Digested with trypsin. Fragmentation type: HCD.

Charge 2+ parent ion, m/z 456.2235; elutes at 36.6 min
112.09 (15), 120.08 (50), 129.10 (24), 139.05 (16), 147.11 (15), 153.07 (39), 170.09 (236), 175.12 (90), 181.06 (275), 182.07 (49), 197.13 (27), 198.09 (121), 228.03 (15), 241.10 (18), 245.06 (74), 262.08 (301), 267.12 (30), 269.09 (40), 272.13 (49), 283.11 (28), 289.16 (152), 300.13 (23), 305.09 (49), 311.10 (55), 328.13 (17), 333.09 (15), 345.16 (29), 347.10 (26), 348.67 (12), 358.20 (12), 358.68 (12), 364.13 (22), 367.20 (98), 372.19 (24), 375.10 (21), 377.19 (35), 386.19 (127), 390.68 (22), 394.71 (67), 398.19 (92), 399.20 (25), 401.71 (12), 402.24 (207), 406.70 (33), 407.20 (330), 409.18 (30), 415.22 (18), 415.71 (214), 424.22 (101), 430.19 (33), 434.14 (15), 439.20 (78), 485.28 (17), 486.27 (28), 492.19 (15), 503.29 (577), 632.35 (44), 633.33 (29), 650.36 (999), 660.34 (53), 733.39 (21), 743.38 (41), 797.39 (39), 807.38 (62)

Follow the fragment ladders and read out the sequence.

The precursor m/z of 456.2235 at charge 2+ translates to a neutral mass of 910.432 Da.

Starting from water plus a proton (19.018), the y series reads from the C-terminus:
y1 175.12: +156.10 = R
y2 289.16: +114.04 = N
y3 402.24: +113.08 = L/I
y4 503.29: +101.05 = T
y5 650.36: +147.07 = F
y6 797.39: +147.03 = M(+15.99)
Subtract the last y ion from the whole peptide (MH+): 114.05 = N

The matching sequence is NM[+15.9949]FTINR, which has a calculated mass of 910.433 Da. The ladders do not distinguish L from I.

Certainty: 99%
Marked peaks:
  112.09 immonium R-NH3
  120.08 immonium F
  175.12 y1
  198.09 b2-CH4SO
  245.06 b2-NH3
  262.08 b2
  272.13 y2-NH3
  289.16 y2
  345.16 b3-CH4SO
  367.20 y6-CH4SO 2+
  390.68 y6-NH3 2+
  399.20 y6 2+
  402.24 y3
  424.22 precursor-CH4SO 2+
  485.28 y4-H2O
  486.27 y4-NH3
  492.19 b4-H2O
  503.29 y4
  632.35 y5-H2O
  633.33 y5-NH3
  650.36 y5
  733.39 y6-CH4SO
  797.39 y6